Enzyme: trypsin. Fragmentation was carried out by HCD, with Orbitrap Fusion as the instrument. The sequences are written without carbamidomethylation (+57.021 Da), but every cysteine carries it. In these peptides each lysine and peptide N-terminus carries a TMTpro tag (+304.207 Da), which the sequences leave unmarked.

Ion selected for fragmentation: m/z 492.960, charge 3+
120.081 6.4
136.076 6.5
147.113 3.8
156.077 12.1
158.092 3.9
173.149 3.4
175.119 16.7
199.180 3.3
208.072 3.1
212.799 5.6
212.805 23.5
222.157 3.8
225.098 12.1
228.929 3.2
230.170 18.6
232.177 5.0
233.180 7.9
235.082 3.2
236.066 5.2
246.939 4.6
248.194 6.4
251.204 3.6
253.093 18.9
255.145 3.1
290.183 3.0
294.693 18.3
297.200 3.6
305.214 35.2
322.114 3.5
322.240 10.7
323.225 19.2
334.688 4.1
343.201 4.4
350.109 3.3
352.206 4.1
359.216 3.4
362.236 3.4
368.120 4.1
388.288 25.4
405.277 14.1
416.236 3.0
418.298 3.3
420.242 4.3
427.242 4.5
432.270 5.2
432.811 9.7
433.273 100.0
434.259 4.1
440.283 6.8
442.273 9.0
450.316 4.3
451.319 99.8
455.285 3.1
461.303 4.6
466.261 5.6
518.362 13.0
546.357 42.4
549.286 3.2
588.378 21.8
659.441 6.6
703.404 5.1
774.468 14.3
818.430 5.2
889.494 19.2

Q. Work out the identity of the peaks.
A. {"y(1)": 451.319, "y(2)": 588.378, "y(2)^2": 294.693, "y(3)": 703.404, "y(3)^2": 352.206, "y(4)": 818.430, "y(5)^2": 466.261, "b(1)": 433.273, "b(2)": 546.357, "b(3)": 659.441, "b(4)": 774.468, "b(5)": 889.494, "y(3)-H2O^2": 343.201, "a(1)": 405.277, "a(2)": 518.362, "internal-DH-CO": 225.098, "internal-DH": 253.093, "internal-DDH": 368.120, "whole tag": 305.214}

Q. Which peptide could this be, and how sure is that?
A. QLLDDHK
How sure: near certain
Alternatives: -

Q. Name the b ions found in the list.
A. b1, b2, b3, b4 and b5.

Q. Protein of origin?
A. Branched-chain alpha-ketoacid dehydrogenase kinase (Bckdk, Q00972), residues 157 to 163.

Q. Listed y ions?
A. y1, y2, y3, y4 and y5.